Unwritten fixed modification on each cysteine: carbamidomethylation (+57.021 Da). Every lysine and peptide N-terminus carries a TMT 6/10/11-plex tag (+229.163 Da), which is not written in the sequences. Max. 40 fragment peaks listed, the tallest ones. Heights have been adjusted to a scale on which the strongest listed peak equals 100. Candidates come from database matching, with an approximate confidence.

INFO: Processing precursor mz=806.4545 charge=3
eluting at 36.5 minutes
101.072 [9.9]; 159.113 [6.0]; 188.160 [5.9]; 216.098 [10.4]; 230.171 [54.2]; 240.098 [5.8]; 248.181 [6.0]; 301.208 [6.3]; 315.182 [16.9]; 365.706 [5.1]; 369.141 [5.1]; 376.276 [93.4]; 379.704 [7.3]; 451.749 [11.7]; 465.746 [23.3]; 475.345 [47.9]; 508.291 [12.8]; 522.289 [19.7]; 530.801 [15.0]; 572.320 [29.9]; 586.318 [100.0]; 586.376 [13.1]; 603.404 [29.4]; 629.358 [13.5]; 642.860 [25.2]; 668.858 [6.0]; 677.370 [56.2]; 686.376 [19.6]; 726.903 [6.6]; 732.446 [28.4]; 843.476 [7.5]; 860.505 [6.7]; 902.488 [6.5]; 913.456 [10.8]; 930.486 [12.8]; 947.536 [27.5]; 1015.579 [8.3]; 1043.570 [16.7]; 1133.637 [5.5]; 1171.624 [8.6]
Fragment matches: 376.276 [y1]; 475.345 [y2]; 603.404 [y3]; 732.446 [y4]; 860.505 [y5]; 947.536 [y6]; 1133.637 [y8]; 629.358 [b3]; 315.182 [b3++]; 379.704 [b4++]; 930.486 [b6]; 465.746 [b6++]; 1043.570 [b7]; 522.289 [b7++]; 1171.624 [b8]; 586.318 [b8++]; 642.860 [b9++]; 686.376 [b10++]; 586.376 [y3-NH3]; 843.476 [y5-NH3]; 913.456 [b6-NH3]; 677.370 [b10-H2O++]; 726.903 [b11-H2O++]; 902.488 [a6]; 1015.579 [a7]; 216.098 [internal-SQ]; 101.072 [imm. Q]; 230.171 [cleaved tag]
Proposed peptide: QRDETALQLSVSQEQVK (0.99)
Modifications: only the fixed ones; Backbone bonds with an ion: 13 of 16; From protein: Thyroid hormone receptor interactor 11 (Trip11, B2RY51); Residues: 1648-1664

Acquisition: The sample was prepared from Mus musculus. Conditions of this sample: strain: C57BL/6 background; material: tibialis anterior muscle; health: mixed: healthy and Duchenne muscular dystrophy models; time: 80 weeks of age; multiplexed genotypes: wild type, mdx, mdx52 (3 mice each); fraction: IEF fraction 56. Digestion protease: trypsin. Mass spectrometer: Q Exactive. Fragmentation method: HCD.